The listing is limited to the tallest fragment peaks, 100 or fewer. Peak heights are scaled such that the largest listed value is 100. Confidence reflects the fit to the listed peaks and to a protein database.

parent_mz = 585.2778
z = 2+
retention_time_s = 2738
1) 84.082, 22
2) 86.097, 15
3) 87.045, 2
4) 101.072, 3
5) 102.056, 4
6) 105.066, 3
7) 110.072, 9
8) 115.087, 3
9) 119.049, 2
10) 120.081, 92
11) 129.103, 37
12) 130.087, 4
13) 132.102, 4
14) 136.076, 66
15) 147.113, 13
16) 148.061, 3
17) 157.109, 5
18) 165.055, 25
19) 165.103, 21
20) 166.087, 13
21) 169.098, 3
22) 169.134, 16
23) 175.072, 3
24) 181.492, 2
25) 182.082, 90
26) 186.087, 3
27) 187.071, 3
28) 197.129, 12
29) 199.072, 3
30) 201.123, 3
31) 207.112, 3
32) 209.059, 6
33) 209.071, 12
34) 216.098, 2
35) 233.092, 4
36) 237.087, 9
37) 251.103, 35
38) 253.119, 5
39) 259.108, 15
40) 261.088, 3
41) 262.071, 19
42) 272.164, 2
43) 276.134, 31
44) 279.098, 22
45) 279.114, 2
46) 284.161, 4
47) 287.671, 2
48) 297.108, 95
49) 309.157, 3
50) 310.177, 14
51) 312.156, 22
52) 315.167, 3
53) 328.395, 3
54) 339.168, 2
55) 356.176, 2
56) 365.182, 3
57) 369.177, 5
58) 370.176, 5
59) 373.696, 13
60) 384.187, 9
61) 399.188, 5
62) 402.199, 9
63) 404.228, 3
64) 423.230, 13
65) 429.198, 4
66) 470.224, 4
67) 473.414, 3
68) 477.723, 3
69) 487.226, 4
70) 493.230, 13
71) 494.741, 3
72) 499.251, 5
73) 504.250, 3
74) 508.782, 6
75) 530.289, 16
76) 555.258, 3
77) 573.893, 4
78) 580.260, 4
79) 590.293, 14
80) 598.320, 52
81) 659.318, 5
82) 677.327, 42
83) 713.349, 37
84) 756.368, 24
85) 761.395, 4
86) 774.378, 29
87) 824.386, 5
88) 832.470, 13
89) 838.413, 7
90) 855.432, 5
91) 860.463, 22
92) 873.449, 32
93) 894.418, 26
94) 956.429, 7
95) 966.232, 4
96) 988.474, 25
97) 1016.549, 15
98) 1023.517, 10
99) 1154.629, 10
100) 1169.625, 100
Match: FQKGESPVDY (confident, 99%)
PTMs: none
Calculated mass: 1168.5401 Da
Error: +0.8 ppm
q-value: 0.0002
Measured neutral mass: 1168.541 Da
Residues whose order the peaks leave open: F1-Q2, G4-E5
Assigned peaks: 84.082 (K-NH3 immonium) | 101.072 (Q immonium) | 102.056 (E immonium) | 120.081 (F immonium) | 136.076 (Y immonium) | 169.134 (internal-PV-CO) | 182.082 (y1) | 187.071 (internal-GE) | 197.129 (internal-PV) | 259.108 (b2-NH3) | 276.134 (b2) | 279.098 (y2-H2O) | 284.161 (internal-SPV) | 297.108 (y2) | 312.156 (internal-PVD) | 315.167 (internal-KGE) | 339.168 (b6(2+)) | 399.188 (internal-SPVD) | 402.199 (internal-KGES) | 404.228 (b3) | 493.230 (y4) | 494.741 (b9(2+)) | 580.260 (y5) | 590.293 (b5) | 659.318 (b6-H2O) | 677.327 (b6) | 756.368 (b7-H2O) | 774.378 (b7) | 855.432 (b8-H2O) | 873.449 (b8) | 894.418 (y8) | 988.474 (b9)

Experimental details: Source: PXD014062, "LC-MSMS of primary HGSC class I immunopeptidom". Derived from Homo sapiens. Tumor homogenized in CHAPS lysis buffer; MHC class I peptides immunoprecipitated with W6/32 antibody beads, dried; nano-LC C18 56-min gradient on Q Exactive HF, data-dependent top-20 MS/MS. Sample conditions: material: ovarian tumor tissue; clinical group: high-grade serous ovarian carcinoma; extract: MHC class I immunoprecipitated peptides (W6/32). No protease digestion was performed before the peptides were measured. Data acquired on Q Exactive HF.